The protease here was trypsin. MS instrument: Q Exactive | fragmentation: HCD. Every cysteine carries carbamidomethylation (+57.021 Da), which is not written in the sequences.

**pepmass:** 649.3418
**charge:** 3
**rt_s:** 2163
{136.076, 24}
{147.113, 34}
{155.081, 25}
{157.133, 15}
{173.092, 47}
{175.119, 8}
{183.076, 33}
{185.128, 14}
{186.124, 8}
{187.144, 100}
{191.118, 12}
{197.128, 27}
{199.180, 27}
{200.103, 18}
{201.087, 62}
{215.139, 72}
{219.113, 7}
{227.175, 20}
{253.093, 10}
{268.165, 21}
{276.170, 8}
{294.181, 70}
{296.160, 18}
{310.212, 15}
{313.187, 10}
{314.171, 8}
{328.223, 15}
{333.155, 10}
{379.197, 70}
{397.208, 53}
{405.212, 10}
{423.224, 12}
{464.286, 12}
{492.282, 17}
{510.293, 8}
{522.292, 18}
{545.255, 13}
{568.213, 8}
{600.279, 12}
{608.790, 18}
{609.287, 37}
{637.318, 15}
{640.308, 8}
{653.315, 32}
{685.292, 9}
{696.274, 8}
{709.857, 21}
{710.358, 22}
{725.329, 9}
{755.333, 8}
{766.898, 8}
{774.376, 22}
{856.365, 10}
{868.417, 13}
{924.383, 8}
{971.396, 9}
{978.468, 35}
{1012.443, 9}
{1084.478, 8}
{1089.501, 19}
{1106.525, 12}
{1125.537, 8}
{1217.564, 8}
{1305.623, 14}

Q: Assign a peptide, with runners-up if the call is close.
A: EALTLLAQQGFHDVEFK
Conf.: 99%

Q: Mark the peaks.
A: 147.113: y1; 157.133: int AL-CO; 173.092: a2; 183.076: b2-H2O; 185.128: int AL; 187.144: int LT-CO; 197.128: int LT-H2O; 199.180: int LL-CO; 200.103: int AQ; 201.087: b2; 215.139: int LT; 227.175: int LL; 253.093: int HD; 276.170: y2-H2O; 294.181: y2; 296.160: b3-H2O; 310.212: int LTL-H2O; 313.187: int LAQ; 314.171: b3; 328.223: int LTL; 333.155: int QGF; 397.208: b4-H2O; 405.212: y3-H2O; 423.224: y3; 510.293: b5-H2O; 522.292: y4; 545.255: y9-NH3^2+; 608.790: y10-H2O^2+; 609.287: y10-NH3^2+; 637.318: y5; 653.315: y11^2+; 709.857: y12^2+; 710.358: y12^2+ iso1; 774.376: y6; 978.468: y8; 1089.501: y9-NH3; 1106.525: y9; 1217.564: y10-NH3; 1305.623: y11

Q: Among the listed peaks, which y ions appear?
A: y1, y2, y3, y4, y5, y6, y8, y9, y11 and y12.

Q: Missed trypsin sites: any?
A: No missed sites.